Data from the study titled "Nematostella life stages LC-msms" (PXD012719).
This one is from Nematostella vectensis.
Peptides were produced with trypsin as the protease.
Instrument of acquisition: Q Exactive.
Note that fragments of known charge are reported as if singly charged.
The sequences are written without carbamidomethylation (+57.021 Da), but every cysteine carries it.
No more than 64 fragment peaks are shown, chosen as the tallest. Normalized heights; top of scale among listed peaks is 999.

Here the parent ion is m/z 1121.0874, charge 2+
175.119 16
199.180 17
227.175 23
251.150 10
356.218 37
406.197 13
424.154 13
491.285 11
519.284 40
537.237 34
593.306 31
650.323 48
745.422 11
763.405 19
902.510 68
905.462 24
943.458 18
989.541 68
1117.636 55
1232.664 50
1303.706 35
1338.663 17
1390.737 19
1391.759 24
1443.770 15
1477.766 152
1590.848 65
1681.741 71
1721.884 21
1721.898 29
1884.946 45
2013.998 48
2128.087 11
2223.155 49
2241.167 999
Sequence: IIEYMISSADKSPLVSMTVR selected as M+1 (prob. 90%)
Modified residues: none; Molecular formula: C98H166N24O31S2; Calculated monoisotopic mass: 2239.1592 Da; Intensity explained: 43%; Bond coverage: 13 of 19; Residues whose order the peaks leave open: P13-V15, S16-V19
Identified fragments:
ion	m/z
y1	175.119
y5	593.306
y8	902.510
y9	989.541
y10	1117.636
y11	1232.664
y12	1303.706
y13	1390.737
y14	1477.766
y15	1590.848
y16	1721.898
y17	1884.946
y18	2013.998
b2	227.175
b3	356.218
b4	519.284
b5	650.323
b6	763.405
b12	1338.663
a2	199.180
a4	491.285
internal IEY	406.197
internal EYM	424.154
internal IEYM	537.237